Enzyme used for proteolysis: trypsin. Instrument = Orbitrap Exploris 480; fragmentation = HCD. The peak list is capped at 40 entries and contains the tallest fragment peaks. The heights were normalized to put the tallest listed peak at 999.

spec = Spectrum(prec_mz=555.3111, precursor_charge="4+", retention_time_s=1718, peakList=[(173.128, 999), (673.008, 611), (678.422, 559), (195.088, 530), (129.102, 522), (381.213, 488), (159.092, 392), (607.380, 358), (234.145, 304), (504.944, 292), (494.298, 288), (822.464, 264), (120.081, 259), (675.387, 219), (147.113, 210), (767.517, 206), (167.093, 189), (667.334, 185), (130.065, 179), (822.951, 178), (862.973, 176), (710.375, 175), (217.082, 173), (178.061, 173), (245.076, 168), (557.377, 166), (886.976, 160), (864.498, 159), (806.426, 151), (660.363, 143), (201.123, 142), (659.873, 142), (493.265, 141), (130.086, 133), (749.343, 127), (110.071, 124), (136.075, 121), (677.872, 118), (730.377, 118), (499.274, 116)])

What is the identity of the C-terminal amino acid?
Lysine, i.e. K.

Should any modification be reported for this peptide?
The answer is no.

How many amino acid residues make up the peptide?
The peptide is 19 residues long.

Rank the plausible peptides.
GHHERLPLKGQTWALIFSK - confident, 99%

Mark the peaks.
110.071 → imm H
120.081 → imm F
129.102 → y1-H2O
130.086 → y1-NH3
147.113 → y1
159.092 → imm W
167.093 → a2
195.088 → b2
234.145 → y2
381.213 → y3
494.298 → y4
607.380 → y5
675.387 → y17³⁺
677.872 → b12²⁺
678.422 → y6
730.377 → b6
806.426 → b14²⁺
862.973 → b15²⁺
864.498 → y7